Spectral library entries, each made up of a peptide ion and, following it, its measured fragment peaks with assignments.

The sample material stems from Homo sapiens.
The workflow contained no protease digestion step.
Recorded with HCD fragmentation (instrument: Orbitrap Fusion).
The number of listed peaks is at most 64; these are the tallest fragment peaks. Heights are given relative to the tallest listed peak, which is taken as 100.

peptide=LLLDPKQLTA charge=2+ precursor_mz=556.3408
ion 84.045: 3 imm Q-NH3
ion 84.081: 9 imm K-NH3
ion 86.092: 3
ion 86.094: 5
ion 86.097: 100 imm L/I
ion 96.377: 3
ion 102.055: 2
ion 120.081: 5
ion 129.103: 6
ion 132.103: 19
ion 136.076: 2
ion 143.119: 3
ion 173.484: 3
ion 174.067: 5
ion 191.104: 2 y(2)
ion 195.114: 2
ion 197.130: 1
ion 199.182: 8 a(2)
ion 201.125: 2
ion 212.141: 3
ion 226.157: 2
ion 227.177: 5 b(2)
ion 245.188: 24
ion 249.092: 2
ion 265.123: 2
ion 267.118: 2
ion 276.139: 2
ion 295.113: 2
ion 332.112: 2
ion 354.216: 1 int. PKQ
ion 420.206: 2
ion 434.203: 6
ion 455.290: 1 b(4)
ion 470.719: 4
ion 476.748: 6
ion 477.204: 1
ion 479.181: 2
ion 490.236: 3
ion 490.746: 36
ion 498.716: 4
ion 511.820: 2 b(9)++
ion 547.288: 4
ion 561.270: 2
ion 592.266: 2
ion 624.275: 4
ion 657.399: 5 y(6)
ion 662.320: 2
ion 672.306: 2
ion 690.315: 4
ion 736.304: 2
ion 754.313: 23
ion 772.427: 2 y(7)
ion 775.405: 5
ion 785.388: 2
ion 803.399: 9
ion 839.403: 4
ion 849.388: 6
ion 867.249: 1
ion 867.398: 78
ion 885.511: 3 y(8)
ion 916.485: 3
ion 921.585: 2 b(8)
ion 979.443: 2
ion 980.483: 23
Assignment confidence: 98%

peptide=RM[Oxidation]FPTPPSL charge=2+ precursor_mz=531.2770
ion 84.044: 2
ion 84.081: 10
ion 86.096: 36 imm L/I
ion 102.055: 2
ion 110.071: 10
ion 112.087: 2 imm R-NH3
ion 113.071: 2
ion 118.086: 3
ion 120.081: 6 imm F
ion 126.055: 4
ion 129.102: 14
ion 132.102: 8 y(1)
ion 136.075: 6
ion 157.097: 2 int. PS-CO
ion 157.133: 6
ion 171.113: 3
ion 173.128: 10
ion 173.480: 3
ion 175.108: 3
ion 180.102: 4
ion 185.092: 5 int. PS
ion 185.128: 3
ion 187.144: 3
ion 195.113: 4 int. PP
ion 197.128: 2
ion 201.123: 4 y(2)-H2O
ion 212.103: 3
ion 221.059: 4
ion 223.119: 2
ion 282.145: 6 int. PPS
ion 300.156: 3
ion 302.157: 3
ion 304.144: 3 b(2)
ion 316.154: 3 b(5)-H2O++
ion 316.187: 14 y(3)
ion 329.181: 3
ion 350.683: 4
ion 359.220: 3
ion 364.681: 5 b(6)-H2O++
ion 373.686: 3 b(6)++
ion 387.213: 3 b(3)-CH4SO
ion 395.229: 8 y(4)-H2O
ion 413.240: 77 y(4)
ion 422.213: 4 b(7)++
ion 451.212: 11 b(3)
ion 465.729: 6 b(8)++
ion 513.265: 5
ion 522.271: 26 precursor-H2O++
ion 540.292: 4
ion 541.289: 11
ion 557.320: 20
ion 567.304: 9
ion 585.315: 17 b(5)-CH4SO
ion 605.286: 14
ion 621.317: 8 a(5)
ion 631.302: 20 b(5)-H2O
ion 649.313: 100 b(5)
ion 678.393: 4
ion 734.284: 5
ion 801.445: 8
ion 847.435: 2
ion 869.358: 4
ion 930.450: 8 b(8)
ion 948.480: 3
Assignment confidence: 99%

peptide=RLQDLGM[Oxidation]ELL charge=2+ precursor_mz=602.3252
ion 86.096: 58 imm L/I
ion 86.099: 4
ion 102.054: 8 imm E
ion 120.080: 8
ion 129.102: 6
ion 132.101: 12 y(1)
ion 136.075: 5
ion 143.117: 10 int. LG-CO
ion 159.091: 4
ion 171.112: 5 int. LG
ion 173.128: 5
ion 173.481: 12
ion 201.123: 3
ion 205.064: 4 int. GM[Oxidation]
ion 215.138: 4
ion 245.185: 26 y(2)
ion 270.108: 4
ion 277.085: 4 int. M[Oxidation]E
ion 334.106: 6 int. GM[Oxidation]E
ion 398.250: 9 b(3)
ion 415.713: 8 b(7)++
ion 441.292: 5
ion 448.235: 8
ion 479.275: 4
ion 479.776: 8
ion 480.233: 37 b(8)++
ion 496.251: 6 b(4)-NH3
ion 513.277: 39 b(4)
ion 516.811: 4
ion 522.778: 15
ion 527.772: 4 b(9)-H2O++
ion 528.266: 3 b(9)-NH3++
ion 536.317: 19
ion 536.776: 81 b(9)++
ion 578.285: 6 y(5)
ion 592.859: 3
ion 593.319: 9 precursor-H2O++
ion 626.361: 27 b(5)
ion 655.387: 5 a(6)
ion 683.382: 50 b(6)
ion 738.423: 10
ion 766.419: 8 b(7)-CH4SO
ion 788.434: 4
ion 812.543: 5
ion 813.545: 5
ion 830.417: 23 b(7)
ion 850.442: 3
ion 858.466: 3
ion 859.471: 7
ion 864.546: 3
ion 867.467: 25
ion 883.578: 3
ion 885.588: 4
ion 895.463: 14 b(8)-CH4SO
ion 929.542: 4
ion 930.550: 4
ion 931.463: 12 a(8)
ion 956.545: 4
ion 957.541: 18
ion 958.542: 30
ion 959.460: 100 b(8)
ion 1032.614: 4
ion 1071.627: 7
ion 1072.544: 15 b(9)
Assignment confidence: 99%

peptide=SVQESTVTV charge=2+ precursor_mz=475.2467
ion 84.044: 11 imm E-H2O
ion 84.080: 5
ion 86.096: 27
ion 87.055: 6
ion 101.071: 19 imm Q
ion 118.086: 59 y(1)
ion 129.102: 4
ion 131.081: 13
ion 132.102: 8
ion 143.118: 6
ion 153.066: 5
ion 159.076: 8
ion 159.113: 49 a(2)
ion 173.128: 16
ion 173.479: 8
ion 173.488: 3
ion 187.108: 24 b(2)
ion 187.144: 9
ion 199.071: 4
ion 201.123: 16 y(2)-H2O
ion 212.103: 4
ion 215.139: 7
ion 219.134: 100 y(2)
ion 228.134: 5 int. VQ
ion 230.114: 5 int. QE-CO
ion 240.098: 8 int. QE-H2O
ion 241.082: 7
ion 258.109: 18 int. QE
ion 261.145: 9
ion 315.167: 16 b(3)
ion 318.202: 4 y(3)
ion 327.131: 6 int. QES-H2O
ion 328.224: 4
ion 345.141: 5 int. QES
ion 357.177: 5 int. VQE
ion 393.141: 4
ion 399.188: 4
ion 407.702: 5
ion 409.696: 5
ion 410.168: 7
ion 416.707: 18
ion 426.200: 5 b(4)-H2O
ion 428.179: 5
ion 444.210: 12 b(4)
ion 457.235: 6
ion 466.240: 12 precursor-H2O++
ion 513.232: 4 b(5)-H2O
ion 527.249: 4
ion 531.242: 6 b(5)
ion 596.269: 10
ion 597.263: 4
ion 612.385: 6
ion 614.281: 10 b(6)-H2O
ion 632.292: 6 b(6)
ion 695.338: 14
ion 713.348: 28 b(7)-H2O
ion 727.411: 6
ion 731.358: 13 b(7)
ion 763.384: 5 y(7)
ion 791.410: 5
ion 796.387: 8
ion 814.397: 16 b(8)-H2O
ion 818.386: 5
ion 832.407: 13 b(8)
Assignment confidence: 99%

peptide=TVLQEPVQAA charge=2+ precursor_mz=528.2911
ion 84.044: 33 imm E-H2O
ion 84.081: 31
ion 86.096: 100 imm L/I
ion 90.055: 13 y(1)
ion 101.071: 36 imm Q
ion 110.071: 16
ion 118.086: 32
ion 120.081: 12
ion 129.102: 43
ion 136.039: 11
ion 136.076: 56
ion 143.082: 14 y(2)-H2O
ion 143.118: 11
ion 146.060: 14
ion 154.050: 25
ion 161.092: 55 y(2)
ion 165.055: 31
ion 169.097: 19
ion 169.134: 19
ion 171.077: 13
ion 173.128: 53 a(2)
ion 173.486: 13
ion 174.055: 11
ion 182.081: 96
ion 189.123: 44
ion 201.124: 44 b(2)
ion 216.098: 15
ion 223.108: 12
ion 235.075: 29
ion 242.150: 21
ion 269.113: 59
ion 271.140: 12 y(3)-H2O
ion 272.088: 11
ion 272.124: 11 y(3)-NH3
ion 290.098: 14
ion 306.112: 11
ion 325.187: 19 int. PVQ
ion 371.193: 12 y(4)-NH3
ion 384.187: 15
ion 414.220: 11
ion 414.722: 33
ion 437.202: 15
ion 442.265: 11 b(4)
ion 448.248: 37
ion 458.188: 20
ion 469.225: 31
ion 483.766: 45
ion 485.271: 29 y(5)
ion 510.254: 11
ion 518.761: 19
ion 545.221: 14
ion 571.308: 42 b(5)
ion 597.286: 11 y(6)-NH3
ion 673.277: 28
ion 753.323: 12
ion 765.376: 15
ion 767.426: 26 b(7)
ion 786.360: 38
ion 820.452: 14
ion 856.379: 11
ion 866.404: 35
ion 873.391: 35
ion 895.484: 46 b(8)
ion 937.440: 15
Assignment confidence: 99%